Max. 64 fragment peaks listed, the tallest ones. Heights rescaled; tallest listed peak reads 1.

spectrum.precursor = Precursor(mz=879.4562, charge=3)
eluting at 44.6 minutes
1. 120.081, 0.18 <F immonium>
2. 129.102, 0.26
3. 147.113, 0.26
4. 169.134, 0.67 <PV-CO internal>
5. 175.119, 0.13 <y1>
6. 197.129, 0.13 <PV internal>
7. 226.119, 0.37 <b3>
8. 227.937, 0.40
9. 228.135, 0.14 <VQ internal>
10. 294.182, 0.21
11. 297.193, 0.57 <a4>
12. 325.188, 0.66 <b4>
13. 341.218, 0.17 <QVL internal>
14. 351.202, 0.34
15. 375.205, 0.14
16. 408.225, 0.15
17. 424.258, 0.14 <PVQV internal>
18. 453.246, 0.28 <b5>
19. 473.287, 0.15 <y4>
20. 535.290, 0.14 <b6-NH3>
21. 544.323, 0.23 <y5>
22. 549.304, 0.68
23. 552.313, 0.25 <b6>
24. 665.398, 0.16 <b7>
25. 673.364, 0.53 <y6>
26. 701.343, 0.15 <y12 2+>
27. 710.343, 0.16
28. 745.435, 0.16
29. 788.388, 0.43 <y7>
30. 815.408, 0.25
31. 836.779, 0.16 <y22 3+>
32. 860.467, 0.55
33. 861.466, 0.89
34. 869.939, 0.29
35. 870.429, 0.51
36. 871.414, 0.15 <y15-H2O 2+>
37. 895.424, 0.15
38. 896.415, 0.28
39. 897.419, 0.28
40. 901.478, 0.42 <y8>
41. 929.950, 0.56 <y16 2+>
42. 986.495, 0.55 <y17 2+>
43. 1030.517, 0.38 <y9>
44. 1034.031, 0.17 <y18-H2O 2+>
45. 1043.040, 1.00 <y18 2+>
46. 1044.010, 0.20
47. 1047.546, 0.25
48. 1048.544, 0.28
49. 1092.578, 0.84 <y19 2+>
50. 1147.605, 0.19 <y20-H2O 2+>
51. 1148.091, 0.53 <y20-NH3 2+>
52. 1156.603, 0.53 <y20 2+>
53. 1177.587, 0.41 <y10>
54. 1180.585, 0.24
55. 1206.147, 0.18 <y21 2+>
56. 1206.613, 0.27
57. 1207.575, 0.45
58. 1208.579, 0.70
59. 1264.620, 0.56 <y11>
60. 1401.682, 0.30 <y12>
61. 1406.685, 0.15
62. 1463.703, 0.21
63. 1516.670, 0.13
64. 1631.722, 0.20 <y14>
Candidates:
  AGPVQVLIVKDDHSFELDEAALNR - 90%
Modifications: none
Formula: C116H186N32O38
Calculated mass: 2635.3606 Da
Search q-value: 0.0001
From protein: Atlastin-1 (Atl1, Q8BH66)
Position in protein: 32-55
Species: Mus musculus
Order taken from the database: A1-G2, V9-K10, A21-N23

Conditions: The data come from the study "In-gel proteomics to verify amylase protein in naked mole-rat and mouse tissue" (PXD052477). The study covers Mus musculus and Heterocephalus glaber. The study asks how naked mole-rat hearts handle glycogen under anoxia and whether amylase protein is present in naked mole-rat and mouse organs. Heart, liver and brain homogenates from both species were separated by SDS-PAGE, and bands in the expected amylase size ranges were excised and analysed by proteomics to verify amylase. Tissue homogenized in RIPA, SDS-PAGE, gel bands (22-65 kDa) excised, reduced, alkylated, trypsin digested, StageTip cleanup; nanoLC C18 on Orbitrap Exploris 480 with FAIMS (-40/-60 V), DDA top 12. Digested with trypsin. Fragmentation: HCD; instrument: Orbitrap Exploris 480.